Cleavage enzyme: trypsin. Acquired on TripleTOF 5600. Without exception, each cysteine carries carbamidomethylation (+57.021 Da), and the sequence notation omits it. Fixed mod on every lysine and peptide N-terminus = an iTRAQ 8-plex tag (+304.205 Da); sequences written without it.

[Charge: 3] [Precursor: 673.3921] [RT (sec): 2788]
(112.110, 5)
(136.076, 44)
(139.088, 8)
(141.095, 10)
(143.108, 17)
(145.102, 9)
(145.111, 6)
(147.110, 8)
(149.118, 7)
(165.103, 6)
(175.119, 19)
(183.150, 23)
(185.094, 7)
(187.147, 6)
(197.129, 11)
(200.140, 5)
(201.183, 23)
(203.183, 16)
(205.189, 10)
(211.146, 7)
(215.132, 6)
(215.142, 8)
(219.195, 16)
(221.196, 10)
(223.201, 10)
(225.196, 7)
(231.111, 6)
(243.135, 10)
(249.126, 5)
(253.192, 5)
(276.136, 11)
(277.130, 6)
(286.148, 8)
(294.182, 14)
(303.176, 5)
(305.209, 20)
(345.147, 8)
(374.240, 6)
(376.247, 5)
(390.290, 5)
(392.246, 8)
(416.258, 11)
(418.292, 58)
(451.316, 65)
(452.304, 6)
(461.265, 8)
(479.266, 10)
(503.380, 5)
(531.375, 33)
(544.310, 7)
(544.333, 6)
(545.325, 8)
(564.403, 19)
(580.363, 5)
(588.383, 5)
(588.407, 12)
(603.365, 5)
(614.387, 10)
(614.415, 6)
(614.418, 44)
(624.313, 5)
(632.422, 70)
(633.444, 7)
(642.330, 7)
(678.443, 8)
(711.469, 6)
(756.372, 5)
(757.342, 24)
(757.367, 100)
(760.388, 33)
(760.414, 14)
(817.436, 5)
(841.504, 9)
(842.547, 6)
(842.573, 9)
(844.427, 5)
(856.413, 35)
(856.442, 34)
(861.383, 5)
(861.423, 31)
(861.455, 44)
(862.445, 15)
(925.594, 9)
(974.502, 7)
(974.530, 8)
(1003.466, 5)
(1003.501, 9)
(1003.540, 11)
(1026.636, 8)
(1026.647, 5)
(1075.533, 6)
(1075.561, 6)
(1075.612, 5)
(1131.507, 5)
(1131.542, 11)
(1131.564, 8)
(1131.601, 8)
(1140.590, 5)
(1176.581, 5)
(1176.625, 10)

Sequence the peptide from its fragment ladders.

Precursor record: m/z 673.3921 | charge 3+ | neutral mass 2017.154 Da.

y ions: C-terminus first, starting mass water plus a proton (19.018):
y1 175.119: +156.101 = R
y2 303.176: +128.057 = Q
y3 416.258: +113.082 = L/I
y4 544.310: +128.052 = Q
y6 760.388: +216.078 = a gap that fits D + T, or E + S (order open)
y7 861.455: +101.067 = T
y8 974.530: +113.075 = L/I
y9 1075.561: +101.031 = T
y10 1176.625: +101.064 = T
The whole peptide (MH+) lies 841.54 above the last y ion, matching an unresolved gap

We read the b series from the N-terminus, starting from a proton (1.007):
b1 418.292: +417.285 = L/I with the terminal +304.21
b2 531.375: +113.083 = L/I
b3 632.422: +101.047 = T
b5 842.573: +210.151 = a gap that fits L/I + P (order open)

Partial sequence: LLT[210.151]TTLT[216.078]QLQR. I and L are not distinguished.

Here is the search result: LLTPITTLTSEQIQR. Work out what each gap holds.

PI weighs 210.137, for the gap of 210.151.
SE weighs 216.075, for the gap of 216.078.
The whole peptide comes to 2017.173 Da, against 2017.154 measured.

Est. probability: 99%
Marked peaks: 175.12 -> y1; 303.18 -> y2; 416.26 -> y3; 544.31 -> y4; 760.39 -> y6; 861.46 -> y7; 974.53 -> y8; 1075.56 -> y9; 1176.63 -> y10; 418.29 -> b1; 531.38 -> b2; 632.42 -> b3; 842.57 -> b5; 286.15 -> y2-NH3; 844.43 -> y7-NH3; 614.42 -> b3-H2O; 711.47 -> b4-H2O; 925.59 -> b6-H2O; 1026.65 -> b7-H2O; 503.38 -> a2; 305.21 -> whole tag